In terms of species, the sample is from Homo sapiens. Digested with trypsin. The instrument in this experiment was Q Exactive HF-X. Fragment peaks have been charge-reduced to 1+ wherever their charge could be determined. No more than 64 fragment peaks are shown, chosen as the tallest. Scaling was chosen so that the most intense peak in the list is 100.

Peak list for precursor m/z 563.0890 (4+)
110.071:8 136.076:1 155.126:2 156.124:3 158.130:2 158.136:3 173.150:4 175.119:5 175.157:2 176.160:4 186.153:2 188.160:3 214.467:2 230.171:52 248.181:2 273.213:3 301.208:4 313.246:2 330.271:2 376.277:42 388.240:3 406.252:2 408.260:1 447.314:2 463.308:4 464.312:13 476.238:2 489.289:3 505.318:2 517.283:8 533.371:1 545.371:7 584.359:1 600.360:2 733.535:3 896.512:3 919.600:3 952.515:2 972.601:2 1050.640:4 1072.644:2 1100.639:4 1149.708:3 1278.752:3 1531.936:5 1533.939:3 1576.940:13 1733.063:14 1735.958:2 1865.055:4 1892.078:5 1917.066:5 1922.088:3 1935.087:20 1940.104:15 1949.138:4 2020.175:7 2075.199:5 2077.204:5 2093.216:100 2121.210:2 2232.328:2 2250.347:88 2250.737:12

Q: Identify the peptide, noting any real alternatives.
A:
1) [TMT6plex]-ASEPK[TMT6plex]EVMGEK[TMT6plex]K[TMT6plex]: 99%

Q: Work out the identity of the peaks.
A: 230.171 whole tag | 273.213 a(1) | 301.208 b(1) | 376.277 y(1) | 388.240 b(2) | 489.289 a(3) | 517.283 b(3) | 600.360 b(7)²⁺ | 733.535 y(2) | 919.600 y(4) | 1050.640 y(5) | 1072.644 a(6) | 1100.639 b(6) | 1149.708 y(6) | 1278.752 y(7) | 1733.063 y(9) | 1949.138 y(11)

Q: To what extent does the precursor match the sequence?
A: Since the calculated m/z is 563.0891, the error works out to -0.1 ppm.

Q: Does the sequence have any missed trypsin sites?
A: 2, namely after K5 and K11.